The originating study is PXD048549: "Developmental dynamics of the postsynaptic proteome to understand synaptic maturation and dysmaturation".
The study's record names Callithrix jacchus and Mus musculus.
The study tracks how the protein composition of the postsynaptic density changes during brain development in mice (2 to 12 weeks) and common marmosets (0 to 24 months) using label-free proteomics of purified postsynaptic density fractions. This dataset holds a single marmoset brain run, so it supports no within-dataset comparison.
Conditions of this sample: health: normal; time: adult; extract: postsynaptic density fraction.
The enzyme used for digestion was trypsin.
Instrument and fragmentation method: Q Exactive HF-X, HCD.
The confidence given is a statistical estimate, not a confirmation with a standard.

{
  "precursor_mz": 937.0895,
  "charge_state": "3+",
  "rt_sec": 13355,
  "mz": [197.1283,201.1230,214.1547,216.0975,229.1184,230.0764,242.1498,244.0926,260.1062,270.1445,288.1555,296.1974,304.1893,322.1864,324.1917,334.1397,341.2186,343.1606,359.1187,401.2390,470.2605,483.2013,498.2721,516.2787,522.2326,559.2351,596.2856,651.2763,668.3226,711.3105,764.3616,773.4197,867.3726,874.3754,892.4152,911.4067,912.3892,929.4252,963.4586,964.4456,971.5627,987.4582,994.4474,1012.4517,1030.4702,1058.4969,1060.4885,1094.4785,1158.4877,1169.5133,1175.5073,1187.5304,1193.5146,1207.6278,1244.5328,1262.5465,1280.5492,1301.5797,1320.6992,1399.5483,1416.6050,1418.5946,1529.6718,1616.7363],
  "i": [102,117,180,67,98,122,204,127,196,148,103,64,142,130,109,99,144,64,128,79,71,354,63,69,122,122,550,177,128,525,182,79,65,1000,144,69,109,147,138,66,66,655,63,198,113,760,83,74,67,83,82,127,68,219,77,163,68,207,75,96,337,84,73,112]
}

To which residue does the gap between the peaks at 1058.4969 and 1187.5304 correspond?
gap=129.0335; residue=glutamate (E); residue mass=129.0426

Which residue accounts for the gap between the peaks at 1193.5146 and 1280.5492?
Peak-to-peak difference 87.0346; matches serine (S), residue mass 87.0320.

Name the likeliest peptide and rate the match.
- QLVENTDETYSIDNEALYDIC[+58.0055]FR (prob. 0.99)

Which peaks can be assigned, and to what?
201.1230 is SI internal, 214.1547 is a2, 216.0975 is NT internal, 229.1184 is VE internal, 230.0764 is DN internal, 242.1498 is b2, 244.0926 is EN internal, 322.1864 is y2, 324.1917 is b3-NH3, 341.2186 is b3, 343.1606 is VEN internal, 359.1187 is DNE internal, 470.2605 is b4, 483.2013 is y3, 596.2856 is y4, 668.3226 is b6-NH3, 711.3105 is y5, 874.3754 is y6, 911.4067 is b8-H2O, 912.3892 is b8-NH3, 929.4252 is b8, 987.4582 is y7, 1012.4517 is b9-H2O, 1030.4702 is b9, 1058.4969 is y8, 1169.5133 is y9-H2O, 1175.5073 is b10-H2O, 1187.5304 is y9, 1193.5146 is b10, 1262.5465 is b11-H2O, 1280.5492 is b11, 1301.5797 is y10, 1416.6050 is y11, 1616.7363 is y13

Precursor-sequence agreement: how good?
The error is +1.1 ppm, given a calculated m/z of 937.0885.

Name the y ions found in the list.
y2, y3, y4, y5, y6, y7, y8, y9, y10, y11 and y13.

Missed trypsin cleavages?
Zero.

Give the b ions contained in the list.
b2, b3, b4, b8, b9, b10 and b11.